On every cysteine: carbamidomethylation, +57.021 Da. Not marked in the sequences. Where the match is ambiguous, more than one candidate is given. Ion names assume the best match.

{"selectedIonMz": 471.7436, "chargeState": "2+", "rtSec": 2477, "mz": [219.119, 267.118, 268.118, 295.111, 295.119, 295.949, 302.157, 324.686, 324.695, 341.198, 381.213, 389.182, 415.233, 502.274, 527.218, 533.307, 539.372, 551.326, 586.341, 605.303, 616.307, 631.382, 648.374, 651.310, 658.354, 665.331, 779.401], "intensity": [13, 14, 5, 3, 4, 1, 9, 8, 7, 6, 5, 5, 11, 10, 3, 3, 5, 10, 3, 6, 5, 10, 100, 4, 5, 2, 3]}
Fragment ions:
  381.213 y(3) +FSK
  551.326 y(5) +GI
  648.374 y(6) +P
  324.686 y(6)^2
  779.401 y(7) +M
  295.111 b(2) +YM
  533.307 y(5)-H2O
  267.118 a(2)
  415.233 int PGIF
Call: YMPGIFSK, 0.95
Modifications: none; Molecular formula: C45H67N9O11S; Monoisotopic mass: 941.4681 Da; Intensity explained: 60%; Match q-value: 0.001; Protein's organism: Chlamydomonas reinhardtii; Precursor neutral mass: 941.473 Da

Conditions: Species of origin: Chlamydomonas reinhardtii. The proteins underwent trypsin digestion. Note that the instrument was Q Exactive.